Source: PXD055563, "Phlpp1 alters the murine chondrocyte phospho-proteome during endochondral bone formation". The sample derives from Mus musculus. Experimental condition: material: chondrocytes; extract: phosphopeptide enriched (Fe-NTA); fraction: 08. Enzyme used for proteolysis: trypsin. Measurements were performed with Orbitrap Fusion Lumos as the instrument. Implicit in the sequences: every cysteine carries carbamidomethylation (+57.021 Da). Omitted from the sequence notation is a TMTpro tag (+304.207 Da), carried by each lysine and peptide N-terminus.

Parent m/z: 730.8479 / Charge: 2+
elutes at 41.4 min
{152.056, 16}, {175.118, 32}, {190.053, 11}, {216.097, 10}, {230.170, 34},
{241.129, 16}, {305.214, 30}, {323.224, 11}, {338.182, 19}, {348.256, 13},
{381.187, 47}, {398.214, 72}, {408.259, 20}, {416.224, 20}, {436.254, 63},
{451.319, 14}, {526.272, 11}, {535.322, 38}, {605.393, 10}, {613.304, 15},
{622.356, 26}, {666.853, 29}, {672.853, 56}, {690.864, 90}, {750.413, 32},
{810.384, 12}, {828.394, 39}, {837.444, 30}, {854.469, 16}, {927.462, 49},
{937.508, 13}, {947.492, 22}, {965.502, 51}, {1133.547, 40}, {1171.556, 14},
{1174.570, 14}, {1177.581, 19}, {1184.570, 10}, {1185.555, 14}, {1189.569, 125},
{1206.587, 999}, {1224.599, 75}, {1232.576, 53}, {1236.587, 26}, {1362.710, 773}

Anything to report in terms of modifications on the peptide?
Yes, modified as follows: phosphorylation on S9.

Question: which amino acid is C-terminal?
Arginine, written R.

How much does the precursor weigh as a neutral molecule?
Computed: 1459.681 Da. Method: (m/z − 1.00728) × 2.

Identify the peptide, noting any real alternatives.
MVSQSQPGS[+79.9663]R
Estimated confidence: 0.99

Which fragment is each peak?
175.118 (y1) | 305.214 (cleaved tag) | 398.214 (y4-H3PO4) | 408.259 (a1) | 436.254 (b1) | 526.272 (y5-H3PO4) | 535.322 (b2) | 613.304 (y6-H3PO4) | 622.356 (b3) | 750.413 (b4) | 828.394 (y8-H3PO4) | 837.444 (b5) | 927.462 (y9-H3PO4) | 937.508 (a6) | 947.492 (b6-H2O) | 965.502 (b6)

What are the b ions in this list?
b1, b2, b3, b4, b5 and b6.

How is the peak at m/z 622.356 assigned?
The peak at m/z 622.356 is the ion b3, which here means the first 3 residues (MVS), charge 1+.

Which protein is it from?
CLIP-associating protein 2 (Clasp2, Q8BRT1), residues 457 to 466.